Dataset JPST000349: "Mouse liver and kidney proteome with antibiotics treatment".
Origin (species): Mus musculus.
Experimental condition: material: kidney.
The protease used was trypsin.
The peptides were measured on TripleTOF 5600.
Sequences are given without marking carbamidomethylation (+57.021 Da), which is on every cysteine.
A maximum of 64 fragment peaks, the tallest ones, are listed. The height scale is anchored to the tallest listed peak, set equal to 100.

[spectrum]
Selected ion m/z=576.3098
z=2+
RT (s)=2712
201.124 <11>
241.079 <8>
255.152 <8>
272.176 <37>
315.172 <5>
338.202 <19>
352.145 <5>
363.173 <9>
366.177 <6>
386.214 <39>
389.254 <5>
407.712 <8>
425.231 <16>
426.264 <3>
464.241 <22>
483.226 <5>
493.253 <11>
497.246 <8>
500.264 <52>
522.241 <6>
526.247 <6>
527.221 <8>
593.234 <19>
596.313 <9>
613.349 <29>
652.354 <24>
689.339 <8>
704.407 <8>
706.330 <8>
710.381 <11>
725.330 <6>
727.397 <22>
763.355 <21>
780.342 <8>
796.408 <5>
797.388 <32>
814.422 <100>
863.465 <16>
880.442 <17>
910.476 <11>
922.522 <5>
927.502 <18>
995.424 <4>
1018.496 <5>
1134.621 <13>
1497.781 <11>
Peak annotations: 272.176 [y2 +PR], 386.214 [y3 +N], 500.264 [y4 +N], 613.349 [y5 +L], 727.397 [y6 +N], 814.422 [y7 +S], 407.712 [y7^2], 927.502 [y8 +I], 338.202 [b3 +(-17.03)-QII], 425.231 [b4 +S], 652.354 [b6 +NL], 880.442 [b8 +NN], 483.226 [y4-NH3], 596.313 [y5-NH3], 796.408 [y7-H2O], 797.388 [y7-NH3], 910.476 [y8-NH3], 201.124 [internal IS]
Best match: (-17.03)-QIISNLNNPR (0.99)
Formula: C49H82N16O16
Theoretical neutral mass: 1150.6095 Da
Error: -3.8 ppm
Explained intensity: 64%
Cleavages seen: 7 of 9
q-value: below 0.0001
Species: Mus musculus
Neutral mass: 1150.605 Da
Residues the ladder does not order: Q1-I2, P9-R10